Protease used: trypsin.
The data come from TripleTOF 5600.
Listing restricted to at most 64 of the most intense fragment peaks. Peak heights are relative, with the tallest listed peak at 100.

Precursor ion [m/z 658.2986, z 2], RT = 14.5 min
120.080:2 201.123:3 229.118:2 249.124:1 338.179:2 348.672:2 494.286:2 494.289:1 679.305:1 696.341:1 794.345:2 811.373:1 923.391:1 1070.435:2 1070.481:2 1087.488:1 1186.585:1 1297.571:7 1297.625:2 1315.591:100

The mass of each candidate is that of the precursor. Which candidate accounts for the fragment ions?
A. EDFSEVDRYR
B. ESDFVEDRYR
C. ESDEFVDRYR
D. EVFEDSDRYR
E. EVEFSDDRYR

(D)

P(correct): 0.99
Assignments: {"y2": 338.179, "y3": 494.286, "y5": 696.341, "y5^2": 348.672, "y6": 811.373, "y8": 1087.488, "b2": 229.118, "y5-NH3": 679.305, "y6-NH3": 794.345, "y7-NH3": 923.391, "y8-NH3": 1070.435, "a2": 201.123, "prec": 1315.591, "immonium F": 120.080}